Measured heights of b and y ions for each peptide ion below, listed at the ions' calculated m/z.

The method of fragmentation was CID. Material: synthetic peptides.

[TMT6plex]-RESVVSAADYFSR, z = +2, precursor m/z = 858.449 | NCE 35
    386.271	4 b1
    409.219	1 y3
    444.261	1 b6^2
    479.780	1 b7^2
    515.314	3 b2
    572.283	100 y4
    572.812	22 b9^2
    654.343	5 b10^2
    687.310	3 y5
    701.414	3 b4
    727.878	6 b11^2
    758.347	2 y6
    771.393	9 b12^2
    800.483	3 b5
    829.384	6 y7
    887.515	1 b6
    916.416	4 y8
    958.552	2 b7
    1015.484	3 y9
    1029.589	4 b8
    1114.553	3 y10
    1144.616	88 b9
    1201.585	6 y11
    1307.679	2 b10
    1330.627	9 y12
    1454.748	2 b11
    1541.780	4 b12

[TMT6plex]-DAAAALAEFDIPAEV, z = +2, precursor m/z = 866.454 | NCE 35
    415.219	48 y4
    416.234	8 b2
    487.271	1 b3
    528.303	4 y5
    558.308	2 b4
    629.346	3 b5
    643.330	3 y6
    742.430	10 b6
    790.398	11 y7
    813.467	9 b7
    919.441	6 y8
    942.509	17 b8
    990.478	7 y9
    1089.578	9 b9
    1103.562	2 y10
    1174.599	2 y11
    1204.605	6 b10
    1245.636	1 y12
    1316.673	5 y13
    1317.689	100 b11
    1485.779	1 b13

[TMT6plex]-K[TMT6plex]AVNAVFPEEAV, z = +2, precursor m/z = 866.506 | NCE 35
    521.345	39 b6^2
    544.261	32 y5
    587.428	4 b1
    594.879	72 b7^2
    643.405	3 b8^2
    658.465	3 b2
    691.330	23 y6
    707.927	26 b9^2
    757.534	7 b3
    772.448	50 b10^2
    807.966	72 b11^2
    871.577	5 b4
    942.614	14 b5
    1041.682	56 b6
    1188.750	100 b7
    1414.846	1 b9

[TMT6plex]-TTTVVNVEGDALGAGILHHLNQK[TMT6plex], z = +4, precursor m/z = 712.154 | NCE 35
    252.671	4 y2^2
    309.692	5 y3^2
    331.218	4 b1
    366.234	8 y4^2
    373.559	7 y7^3
    376.276	33 y1
    411.254	4 y8^3
    432.266	5 b2
    434.764	7 y5^2
    453.940	6 y10^3
    503.293	31 y6^2
    504.334	19 y2
    510.642	6 y12^3
    533.313	8 b3
    534.321	12 y13^3
    559.835	27 y7^2
    572.663	9 y14^3
    591.670	15 y15^3
    618.377	36 y3
    632.382	45 b4
    634.685	22 y16^3
    644.888	100 y9^2
    667.707	34 y17^3
    680.407	68 y10^2
    705.718	15 b19^3
    731.461	69 y4
    738.745	1 y19^3
    765.459	69 y12^2
    771.767	9 y20^3
    781.427	22 b21^3
    800.978	40 y13^2
    805.450	7 y21^3
    824.113	22 b22^3
    845.493	42 b6
    858.491	28 y14^2
    868.520	22 y5
    887.002	79 y15^2
    944.561	44 b7
    951.523	79 y16^2
    989.544	28 b18^2
    1001.058	19 y17^2
    1005.579	9 y6
    1058.073	12 b19^2
    1073.604	8 b8
    1107.613	2 y19^2
    1114.615	5 b20^2
    1118.663	6 y7
    1130.625	2 b9
    1171.637	1 b21^2
    1245.652	9 b10
    1258.195	1 y22^2
    1316.690	6 b11

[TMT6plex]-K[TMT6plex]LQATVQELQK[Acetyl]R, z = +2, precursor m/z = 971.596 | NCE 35
    345.224	5 y2
    471.772	2 y7^2
    473.283	12 y3
    550.366	9 b6^2
    557.814	1 y9^2
    586.367	65 y4
    587.428	91 b1
    614.395	15 b7^2
    678.916	49 b8^2
    700.512	34 b2
    715.410	16 y5
    735.458	22 b9^2
    799.488	32 b10^2
    828.571	52 b3
    843.468	29 y6
    884.540	45 b11^2
    899.608	30 b4
    942.537	38 y7
    1000.656	25 b5
    1043.584	39 y8
    1099.724	32 b6
    1114.621	48 y9
    1227.782	33 b7
    1242.680	43 y10
    1355.764	100 y11
    1356.825	100 b8
    1469.909	25 b9
    1597.968	24 b10
    1768.073	26 b11

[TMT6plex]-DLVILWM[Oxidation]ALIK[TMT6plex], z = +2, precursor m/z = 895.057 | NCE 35
    345.197	4 b1
    376.276	100 y1
    458.281	7 b2
    489.360	26 y2
    503.801	5 y6^2
    557.350	14 b3
    560.344	14 y7^2
    602.444	11 y3
    616.886	9 y8^2
    666.420	25 y9^2
    670.434	25 b4
    673.481	22 y4
    783.518	33 b5
    820.516	13 y5
    969.597	5 b6
    1006.596	5 y6
    1116.632	3 b7
    1119.680	5 y7
    1187.670	4 b8
    1232.764	5 y8
    1300.754	4 b9
    1331.832	1 y9
    1413.838	11 b10

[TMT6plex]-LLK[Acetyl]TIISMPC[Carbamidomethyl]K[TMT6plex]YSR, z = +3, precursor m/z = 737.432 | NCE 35
    262.151	2 y2
    313.726	9 b3^2
    343.254	43 b1
    364.249	13 b4^2
    391.740	4 y4^2
    420.791	5 b5^2
    425.214	6 y3
    456.338	31 b2
    471.755	3 y5^2
    477.333	14 b6^2
    520.281	59 y6^2
    520.849	13 b7^2
    585.802	14 y7^2
    586.370	23 b8^2
    626.444	50 b3
    629.318	45 y8^2
    685.860	32 y9^2
    714.911	7 b10^2
    727.492	43 b4
    742.402	9 y10^2
    782.472	4 y4
    792.926	49 y11^2
    840.576	63 b5
    877.978	56 y12^2
    893.540	11 b11^2
    934.520	89 y13^2
    942.503	8 y5
    953.660	28 b6
    975.072	7 b12^2
    1018.588	54 b13^2
    1039.556	100 y6
    1040.692	77 b7
    1170.596	16 y7
    1171.732	14 b8
    1257.628	38 y8
    1370.712	16 y9
    1428.816	3 b10
    1483.796	4 y10
    1584.844	5 y11